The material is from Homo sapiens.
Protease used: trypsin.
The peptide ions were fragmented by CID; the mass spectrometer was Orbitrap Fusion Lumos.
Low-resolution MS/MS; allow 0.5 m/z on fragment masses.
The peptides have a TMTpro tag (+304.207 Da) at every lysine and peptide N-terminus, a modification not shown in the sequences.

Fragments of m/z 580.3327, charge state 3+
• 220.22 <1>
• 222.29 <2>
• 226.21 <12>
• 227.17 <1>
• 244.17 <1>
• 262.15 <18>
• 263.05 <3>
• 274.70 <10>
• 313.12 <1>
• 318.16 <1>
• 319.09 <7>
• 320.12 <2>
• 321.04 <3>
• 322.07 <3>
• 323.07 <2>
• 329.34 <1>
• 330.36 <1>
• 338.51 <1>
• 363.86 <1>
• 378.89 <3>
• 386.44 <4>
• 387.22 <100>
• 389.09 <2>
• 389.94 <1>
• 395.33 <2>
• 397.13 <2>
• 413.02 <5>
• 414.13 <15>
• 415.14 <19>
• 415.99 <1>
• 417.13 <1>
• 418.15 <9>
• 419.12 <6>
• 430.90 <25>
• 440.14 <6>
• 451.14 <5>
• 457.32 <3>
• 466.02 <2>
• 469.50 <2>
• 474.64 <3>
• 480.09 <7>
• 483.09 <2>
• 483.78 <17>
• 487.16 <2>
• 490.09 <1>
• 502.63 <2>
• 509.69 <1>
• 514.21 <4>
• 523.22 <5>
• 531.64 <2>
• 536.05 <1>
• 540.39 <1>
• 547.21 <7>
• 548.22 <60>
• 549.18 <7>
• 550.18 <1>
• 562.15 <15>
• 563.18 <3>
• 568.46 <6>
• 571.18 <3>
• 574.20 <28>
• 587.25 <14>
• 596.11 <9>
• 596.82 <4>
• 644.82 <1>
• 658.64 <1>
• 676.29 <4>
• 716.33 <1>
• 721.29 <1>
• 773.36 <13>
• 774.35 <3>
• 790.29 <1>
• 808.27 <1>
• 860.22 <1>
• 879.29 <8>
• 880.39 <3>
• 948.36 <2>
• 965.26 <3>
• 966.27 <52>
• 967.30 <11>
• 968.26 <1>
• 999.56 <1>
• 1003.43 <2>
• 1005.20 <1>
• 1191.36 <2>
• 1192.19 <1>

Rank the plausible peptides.
#1 LSESSASPQPK [99%]

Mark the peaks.
387.22 (y4++) | 548.22 (y2) | 966.27 (b7) | 574.20 (precursor-H2O+++) | 430.90 (y5++) | 483.78 (b7++) | 587.25 (b9-H2O++) | 773.36 (y4) | 226.21 (y1++) | 967.30 (b7 isotope) | 274.70 (y2++) | 596.11 (b9++) | 418.15 (b1) | 879.29 (b6) | 549.18 (y2 isotope) | 440.14 (b6++) | 523.22 (b8-H2O++) | 451.14 (y1) | 676.29 (y3) | 457.32 (y6-H2O++) | 474.64 (b7-H2O++) | 880.39 (b6 isotope) | 774.35 (y4 isotope) | 948.36 (b7-H2O) | 1191.36 (b9) | 1192.19 (b9 isotope)

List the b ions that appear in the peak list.
b1, b6, b7 and b9.